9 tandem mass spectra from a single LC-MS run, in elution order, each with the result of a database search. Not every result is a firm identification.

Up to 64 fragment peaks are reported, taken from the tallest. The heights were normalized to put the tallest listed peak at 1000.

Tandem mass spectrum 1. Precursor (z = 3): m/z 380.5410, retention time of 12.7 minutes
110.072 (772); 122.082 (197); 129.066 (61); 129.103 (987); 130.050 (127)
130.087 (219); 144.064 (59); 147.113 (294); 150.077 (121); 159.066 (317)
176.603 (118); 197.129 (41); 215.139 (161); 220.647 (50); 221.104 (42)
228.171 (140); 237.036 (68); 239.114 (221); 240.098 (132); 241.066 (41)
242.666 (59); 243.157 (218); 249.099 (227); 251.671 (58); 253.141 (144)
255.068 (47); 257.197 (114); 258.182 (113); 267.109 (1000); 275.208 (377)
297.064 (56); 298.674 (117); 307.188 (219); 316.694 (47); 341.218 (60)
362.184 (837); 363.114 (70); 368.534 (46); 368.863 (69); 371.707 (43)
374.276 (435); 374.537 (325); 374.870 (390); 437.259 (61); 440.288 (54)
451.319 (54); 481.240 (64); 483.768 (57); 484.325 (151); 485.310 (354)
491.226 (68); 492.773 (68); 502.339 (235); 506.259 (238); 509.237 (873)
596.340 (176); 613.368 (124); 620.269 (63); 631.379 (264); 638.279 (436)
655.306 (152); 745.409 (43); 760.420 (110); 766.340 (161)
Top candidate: HELEEQVKK [99%]
Mods: none | Elemental formula: C49H82N14O17 | Intensity explained: 77%
Peak annotations:
ion	m/z
b2	267.109
y1-H2O	129.103
b4	509.237
b3-H2O	362.184
imm(H)	110.072
b5	638.279
y3	374.276
parent-H2O+++ isotope	374.870
y2	275.208
y4-NH3	485.310
parent-H2O+++	374.537
y1	147.113
y5	631.379
y4	502.339
b2-H2O	249.099
a2	239.114
y5-H2O++	307.188
y1-NH3	130.087
y4-NH3++	243.157
b6	766.340
y4-H2O	484.325
int(VK)	228.171
y5-H2O	613.368
y2-H2O	257.197
y2-NH3	258.182
y6	760.420
b4-H2O	491.226
y8-H2O++	492.773
a4	481.240
b5-H2O	620.269
y7++	437.259
y4++	251.671
y6-H2O++	371.707

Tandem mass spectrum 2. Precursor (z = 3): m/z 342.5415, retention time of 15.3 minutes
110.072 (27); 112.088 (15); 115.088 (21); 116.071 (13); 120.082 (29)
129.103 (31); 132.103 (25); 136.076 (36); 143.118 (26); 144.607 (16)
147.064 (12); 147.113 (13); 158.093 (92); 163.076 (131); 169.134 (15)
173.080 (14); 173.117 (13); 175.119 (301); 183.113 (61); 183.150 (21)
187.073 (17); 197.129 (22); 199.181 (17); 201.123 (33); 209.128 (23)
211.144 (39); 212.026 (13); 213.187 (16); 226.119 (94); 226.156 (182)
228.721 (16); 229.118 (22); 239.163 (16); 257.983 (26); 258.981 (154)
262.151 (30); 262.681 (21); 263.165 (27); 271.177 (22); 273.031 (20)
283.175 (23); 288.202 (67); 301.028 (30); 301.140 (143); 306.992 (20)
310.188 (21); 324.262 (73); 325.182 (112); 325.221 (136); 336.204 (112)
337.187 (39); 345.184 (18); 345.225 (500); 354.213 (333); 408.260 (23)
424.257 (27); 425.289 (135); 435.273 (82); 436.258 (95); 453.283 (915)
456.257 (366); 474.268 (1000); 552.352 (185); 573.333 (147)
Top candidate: KPQVVEGLR [99%]
Mods: none | Elemental formula: C45H80N14O13 | Intensity explained: 76%
Peak annotations:
ion	m/z
y4	474.268
b4	453.283
y3	345.225
y4-H2O	456.257
b3	354.213
y1	175.119
b5	552.352
b2	226.156
y5	573.333
a4	425.289
b3-H2O	336.204
b4-NH3	436.258
int(PQ)	226.119
y1-NH3	158.093
b4-H2O	435.273
y2	288.202
b3-NH3	337.187
int(VE-CO)	201.123
int(PQVV)	424.257
b2-NH3	209.128
y2-NH3	271.177
int(VE)	229.118
int(EG)	187.073
y2++	144.607
imm(R-NH3)	112.088
y3++	173.117

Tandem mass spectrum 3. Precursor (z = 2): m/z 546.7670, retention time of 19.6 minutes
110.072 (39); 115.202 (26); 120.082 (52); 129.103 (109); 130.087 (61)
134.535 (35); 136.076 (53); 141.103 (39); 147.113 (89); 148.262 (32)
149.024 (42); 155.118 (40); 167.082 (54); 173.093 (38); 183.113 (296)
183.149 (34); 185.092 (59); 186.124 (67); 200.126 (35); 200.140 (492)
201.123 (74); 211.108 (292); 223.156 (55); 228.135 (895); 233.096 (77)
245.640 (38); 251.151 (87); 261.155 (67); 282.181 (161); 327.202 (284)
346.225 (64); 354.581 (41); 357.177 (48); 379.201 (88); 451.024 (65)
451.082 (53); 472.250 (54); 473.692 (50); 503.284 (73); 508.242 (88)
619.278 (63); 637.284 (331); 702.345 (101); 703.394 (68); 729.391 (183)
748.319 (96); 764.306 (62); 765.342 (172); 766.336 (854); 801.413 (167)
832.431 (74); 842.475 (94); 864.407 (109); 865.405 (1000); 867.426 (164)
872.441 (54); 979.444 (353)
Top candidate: LNVQ(deam)EETMK [99%]
Mods: deamidation on Q4 | Elemental formula: C45H77N11O18S | Intensity explained: 62%
Peak annotations:
ion	m/z
y7	865.405
b2	228.135
y6	766.336
a2	200.140
y8	979.444
y5	637.284
b2-NH3	211.108
b3	327.202
y1-H2O	129.103
y6-H2O	748.319
y1	147.113
y3	379.201
y4	508.242
int(TM)	233.096
y5-H2O	619.278
y1-NH3	130.087

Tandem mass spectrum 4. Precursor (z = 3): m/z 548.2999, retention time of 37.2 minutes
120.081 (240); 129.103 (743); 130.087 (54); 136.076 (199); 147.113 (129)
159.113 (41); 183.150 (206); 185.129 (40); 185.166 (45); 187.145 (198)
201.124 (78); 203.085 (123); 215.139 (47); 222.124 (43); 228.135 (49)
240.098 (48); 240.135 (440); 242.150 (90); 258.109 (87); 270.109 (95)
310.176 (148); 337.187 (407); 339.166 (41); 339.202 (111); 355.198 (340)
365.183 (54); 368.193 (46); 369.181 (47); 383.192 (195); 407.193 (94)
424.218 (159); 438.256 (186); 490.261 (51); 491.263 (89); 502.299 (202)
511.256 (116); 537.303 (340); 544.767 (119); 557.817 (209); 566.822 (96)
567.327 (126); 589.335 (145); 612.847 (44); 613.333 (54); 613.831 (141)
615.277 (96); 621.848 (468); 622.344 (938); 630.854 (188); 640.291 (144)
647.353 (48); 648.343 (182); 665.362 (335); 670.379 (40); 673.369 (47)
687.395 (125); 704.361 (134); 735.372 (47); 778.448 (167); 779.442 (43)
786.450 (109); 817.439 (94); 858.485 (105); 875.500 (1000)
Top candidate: (pyro)-QGTLQEKPIQINYK [99%]
Mods: cyclisation to pyroglutamate on the N-terminus | Elemental formula: C74H119N19O23 | Intensity explained: 71%
Peak annotations:
ion	m/z
y7	875.500
y10-NH3++	622.344
y1-H2O	129.103
y10-H2O++	621.848
a4	355.198
y4	537.303
y5	665.362
y9-H2O++	557.817
y8++	502.299
imm(Y)	136.076
int(TL-CO)	187.145
b4	383.192
y10++	630.854
y7++	438.256
y5-NH3	648.343
y6	778.448
y3	424.218
y2	310.176
b6	640.291
y1	147.113
y9++ isotope	567.327
y11++	687.395
b5	511.256
int(PIQ)	339.202
y7-NH3	858.485
y9++	566.822
b3	270.109
y3-NH3	407.193
int(LQ)	242.150
int(QE)	258.109
y1-NH3	130.087
b4-H2O	365.183
int(IN)	228.135
int(QE-H2O)	240.098
int(TL)	215.139

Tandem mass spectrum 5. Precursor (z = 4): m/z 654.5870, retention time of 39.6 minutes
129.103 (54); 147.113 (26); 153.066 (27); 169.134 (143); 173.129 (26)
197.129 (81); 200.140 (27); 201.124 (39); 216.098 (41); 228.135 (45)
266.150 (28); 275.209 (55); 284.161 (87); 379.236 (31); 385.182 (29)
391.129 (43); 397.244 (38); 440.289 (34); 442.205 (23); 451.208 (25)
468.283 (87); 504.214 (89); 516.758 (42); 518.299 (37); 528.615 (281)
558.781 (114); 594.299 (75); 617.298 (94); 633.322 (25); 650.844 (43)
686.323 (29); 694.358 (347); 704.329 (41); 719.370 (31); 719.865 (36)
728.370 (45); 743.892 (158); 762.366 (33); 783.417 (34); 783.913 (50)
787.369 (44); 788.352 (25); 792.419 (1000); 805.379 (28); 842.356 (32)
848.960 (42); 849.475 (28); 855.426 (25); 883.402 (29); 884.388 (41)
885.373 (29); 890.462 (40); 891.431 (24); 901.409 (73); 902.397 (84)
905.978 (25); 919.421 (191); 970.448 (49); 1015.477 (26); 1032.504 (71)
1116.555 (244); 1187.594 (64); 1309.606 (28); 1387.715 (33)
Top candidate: INEM(ox)LSTNLPVSLAPEKEDNEKK [99%]
Mods: oxidation on M4 | Elemental formula: C111H187N29O41S | Intensity explained: 89%
Peak annotations:
ion	m/z
y14++	792.419
y12++	694.358
y14+++	528.615
y9	1116.555
b8	919.421
y13++	743.892
int(PV-CO)	169.134
y9++	558.781
b5	617.298
b4	504.214
int(PVS)	284.161
int(PVSLA)	468.283
b8-NH3	902.397
int(PV)	197.129
y10++	594.299
b8-H2O	901.409
b9	1032.504
y10	1187.594
y2	275.209
y1-H2O	129.103
y14-NH3++	783.913
b2	228.135
b7-H2O	787.369
y11++	650.844
int(NEM(ox))	391.129
y15++	848.960
b6	704.329
int(TN)	216.098
y7	890.462
int(LS)	201.124
int(LPVS)	397.244
y4	518.299
y14-H2O++	783.417
y12	1387.715
y6	762.366
b6-H2O	686.323
b7	805.379
int(PVS-H2O)	266.150
a2	200.140
y1	147.113
b9-NH3	1015.477
int(LS-CO)	173.129
b7-NH3	788.352
b8-CH4SO	855.426
y5	633.322
y16++	905.978
a8	891.431

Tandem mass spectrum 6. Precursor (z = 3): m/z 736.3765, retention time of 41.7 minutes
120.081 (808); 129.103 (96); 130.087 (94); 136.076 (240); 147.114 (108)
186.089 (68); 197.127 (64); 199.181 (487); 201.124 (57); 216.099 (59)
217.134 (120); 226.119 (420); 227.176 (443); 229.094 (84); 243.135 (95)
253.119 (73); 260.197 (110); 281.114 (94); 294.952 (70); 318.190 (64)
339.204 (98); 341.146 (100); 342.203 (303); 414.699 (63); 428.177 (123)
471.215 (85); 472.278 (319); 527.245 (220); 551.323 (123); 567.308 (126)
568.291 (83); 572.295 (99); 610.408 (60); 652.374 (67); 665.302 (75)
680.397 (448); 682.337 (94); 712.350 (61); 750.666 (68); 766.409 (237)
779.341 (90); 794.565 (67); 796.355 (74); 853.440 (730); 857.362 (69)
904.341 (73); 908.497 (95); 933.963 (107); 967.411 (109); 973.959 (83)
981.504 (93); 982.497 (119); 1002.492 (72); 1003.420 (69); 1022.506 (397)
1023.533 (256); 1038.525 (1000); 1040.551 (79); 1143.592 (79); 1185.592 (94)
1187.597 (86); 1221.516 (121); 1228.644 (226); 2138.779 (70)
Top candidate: ILDPQINNNFGQSNTYQLK [99%]
Mods: none | Elemental formula: C97H151N27O32 | Intensity explained: 61%
Peak annotations:
ion	m/z
y9	1038.525
imm(F)	120.081
y7	853.440
a2	199.181
b6	680.397
b2	227.176
int(PQ)	226.119
b3	342.203
imm(Y)	136.076
y6	766.409
b5	567.308
y4	551.323
y2	260.197
y1	147.114
int(DPQ)	341.146
int(PQI)	339.204
y1-H2O	129.103
b8	908.497
y10	1185.592
y1-NH3	130.087
y8	981.504
int(NN)	229.094
int(GQ)	186.089
y5	652.374
int(QS)	216.099

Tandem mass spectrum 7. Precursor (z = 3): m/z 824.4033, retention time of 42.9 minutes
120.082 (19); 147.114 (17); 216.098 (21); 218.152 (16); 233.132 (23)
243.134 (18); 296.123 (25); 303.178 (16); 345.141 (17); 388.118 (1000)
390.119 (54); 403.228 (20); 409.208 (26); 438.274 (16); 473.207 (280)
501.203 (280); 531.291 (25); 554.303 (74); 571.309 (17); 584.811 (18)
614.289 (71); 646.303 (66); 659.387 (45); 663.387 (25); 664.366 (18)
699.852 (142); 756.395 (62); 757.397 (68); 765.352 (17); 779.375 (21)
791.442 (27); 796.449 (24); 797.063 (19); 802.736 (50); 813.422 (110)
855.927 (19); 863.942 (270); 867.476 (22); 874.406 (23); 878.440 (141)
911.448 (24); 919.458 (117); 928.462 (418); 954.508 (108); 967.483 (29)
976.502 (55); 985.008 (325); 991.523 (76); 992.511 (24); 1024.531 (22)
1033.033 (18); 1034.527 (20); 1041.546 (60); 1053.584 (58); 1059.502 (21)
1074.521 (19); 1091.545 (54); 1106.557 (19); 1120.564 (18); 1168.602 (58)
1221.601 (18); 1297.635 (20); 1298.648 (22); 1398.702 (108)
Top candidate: Q(deam)EMILETNITEDVSAHKENIR [65%]; else QEMILETNITEDVSAHKENIR isolated at M+1 [25%]
The 1 Da shift has two readings: isotope or deamidation.
Peak annotations, taking the likeliest candidate:
ion	m/z
y16++	928.462
y17++	985.008
y15++	863.942
y12++	699.852
y16-H2O++	919.458
y14++	813.422
y12	1398.702
y8	954.508
y13++	756.395
y18++	1041.546
y9	1053.584
y10	1168.602
y17-NH3++	976.502
y5	659.387
y4	531.291
y6	796.449
y7	867.476
y11 isotope	1298.648
int(TN)	216.098
y11	1297.635
y18-NH3++	1033.033
y10++	584.811
int(LE)	243.134
int(ETN)	345.141

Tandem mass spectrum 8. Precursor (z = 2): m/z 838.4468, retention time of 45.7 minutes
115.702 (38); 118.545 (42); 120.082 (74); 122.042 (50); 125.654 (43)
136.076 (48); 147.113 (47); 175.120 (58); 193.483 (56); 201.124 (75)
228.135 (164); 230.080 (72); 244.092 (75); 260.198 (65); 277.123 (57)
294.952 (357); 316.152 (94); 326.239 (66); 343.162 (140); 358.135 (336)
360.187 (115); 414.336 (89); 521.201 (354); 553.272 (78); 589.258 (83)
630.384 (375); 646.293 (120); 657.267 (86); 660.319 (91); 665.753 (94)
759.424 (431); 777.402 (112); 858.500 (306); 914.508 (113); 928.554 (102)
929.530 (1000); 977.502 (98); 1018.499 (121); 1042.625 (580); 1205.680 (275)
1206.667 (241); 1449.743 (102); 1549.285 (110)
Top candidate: INDQYIAVQ(deam)GAELIK [99%]
Mods: deamidation on Q9 | Elemental formula: C75H122N18O25 | Intensity explained: 60%
Peak annotations:
ion	m/z
y9	929.530
y10	1042.625
y7	759.424
y6	630.384
int(NDQY)	521.201
int(NDQ)	358.135
y8	858.500
y11	1205.680
b2	228.135
b3	343.162
int(DQ)	244.092
y2	260.198
imm(Y)	136.076
y1	147.113

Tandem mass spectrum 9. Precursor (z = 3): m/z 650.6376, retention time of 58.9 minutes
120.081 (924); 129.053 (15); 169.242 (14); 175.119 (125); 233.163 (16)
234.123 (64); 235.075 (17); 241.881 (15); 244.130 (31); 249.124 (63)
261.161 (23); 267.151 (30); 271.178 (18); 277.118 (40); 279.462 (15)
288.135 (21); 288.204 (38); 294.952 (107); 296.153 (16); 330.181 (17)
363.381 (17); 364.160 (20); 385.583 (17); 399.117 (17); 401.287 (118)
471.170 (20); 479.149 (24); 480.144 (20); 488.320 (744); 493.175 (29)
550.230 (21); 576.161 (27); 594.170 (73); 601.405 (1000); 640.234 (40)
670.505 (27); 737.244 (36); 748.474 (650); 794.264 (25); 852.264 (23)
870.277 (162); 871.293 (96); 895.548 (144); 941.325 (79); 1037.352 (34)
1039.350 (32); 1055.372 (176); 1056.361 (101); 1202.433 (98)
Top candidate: FESM(ox)EDDANFFLSLIR [99%]
Mods: oxidation on M4 | Elemental formula: C87H128N20O29S | Intensity explained: 84%
Peak annotations:
ion	m/z
y5	601.405
imm(F)	120.081
y4	488.320
y6	748.474
b9	1055.372
b7	870.277
y7	895.548
y1	175.119
y3	401.287
b10	1202.433
b8	941.325
a2	249.124
b5	640.234
b2	277.118
y2	288.204
b6-H2O	737.244
b9-H2O	1037.352
b4-H2O	493.175
int(SM(ox)ED)	479.149
int(FL)	261.161
b7-H2O	852.264
y2-NH3	271.178
int(SM(ox))	235.075
int(FL-CO)	233.163

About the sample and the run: The sample comes from Homo sapiens. Proteins were proteolysed with trypsin. Fragmented using HCD.